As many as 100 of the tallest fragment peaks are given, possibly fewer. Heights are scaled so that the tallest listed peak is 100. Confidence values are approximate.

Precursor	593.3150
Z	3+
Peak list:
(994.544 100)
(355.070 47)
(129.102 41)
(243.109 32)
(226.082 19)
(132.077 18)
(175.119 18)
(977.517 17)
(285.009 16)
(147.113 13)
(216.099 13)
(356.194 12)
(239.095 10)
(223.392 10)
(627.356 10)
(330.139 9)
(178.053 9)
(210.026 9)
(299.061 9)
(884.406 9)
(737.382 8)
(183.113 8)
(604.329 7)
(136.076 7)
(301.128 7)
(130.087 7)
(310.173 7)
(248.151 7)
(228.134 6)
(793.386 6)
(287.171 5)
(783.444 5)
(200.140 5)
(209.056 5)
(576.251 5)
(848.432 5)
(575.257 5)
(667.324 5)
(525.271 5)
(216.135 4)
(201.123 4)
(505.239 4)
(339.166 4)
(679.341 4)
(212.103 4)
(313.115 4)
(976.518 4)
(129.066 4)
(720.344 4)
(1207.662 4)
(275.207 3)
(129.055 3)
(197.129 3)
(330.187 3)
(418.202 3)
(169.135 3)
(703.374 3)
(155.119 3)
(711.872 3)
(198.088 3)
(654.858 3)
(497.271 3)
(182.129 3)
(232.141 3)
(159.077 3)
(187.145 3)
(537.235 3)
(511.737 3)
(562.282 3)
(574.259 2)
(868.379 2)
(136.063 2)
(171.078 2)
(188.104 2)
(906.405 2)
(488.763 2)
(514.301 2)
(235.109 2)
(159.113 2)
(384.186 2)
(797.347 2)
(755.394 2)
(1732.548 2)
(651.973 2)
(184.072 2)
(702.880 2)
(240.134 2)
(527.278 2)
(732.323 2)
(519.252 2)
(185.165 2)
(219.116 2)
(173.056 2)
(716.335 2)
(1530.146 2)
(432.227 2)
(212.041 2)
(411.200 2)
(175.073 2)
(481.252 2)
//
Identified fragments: 147.113 = y(1), 275.207 = y(2), 627.356 = y(5), 783.444 = y(7), 994.544 = y(9), 1207.662 = y(12), 604.329 = y(12) 2+, 654.858 = y(13) 2+, 711.872 = y(14) 2+, 243.109 = b(2), 356.194 = b(3), 129.102 = y(1)-H2O, 130.087 = y(1)-NH3, 976.518 = y(9)-H2O, 977.517 = y(9)-NH3, 488.763 = y(9)-H2O 2+, 702.880 = y(14)-H2O 2+, 703.374 = y(14)-NH3 2+, 226.082 = b(2)-NH3, 339.166 = b(3)-NH3, 667.324 = b(7)-H2O, 198.088 = int. TGG-H2O, 216.099 = int. TGG, 330.139 = int. NTGG, 481.252 = int. HNTK
First choice: NQLNTGGVPNGVHNTKK
Conf.: confident
Close rivals: none
Elemental formula: C74H124N26O25
Mass error: +0.0 ppm
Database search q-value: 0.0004
Taxon: Saccharomyces cerevisiae
Stretches of unproven order: N1-Q2, G6-V8, P9-N10, G11-V12, H13-T15

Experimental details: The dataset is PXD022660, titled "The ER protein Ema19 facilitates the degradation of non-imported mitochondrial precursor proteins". The study covers Chlamydomonas reinhardtii and Saccharomyces cerevisiae. Sample details: material: cell lysate; medium: full medium with 2% glucose; extract: GFP-Trap co-immunoprecipitation, on-bead tryptic digest. Proteolysis was carried out with trypsin. MS used: Q Exactive HF. The software merged each recognised isotope cluster into one peak at charge 1.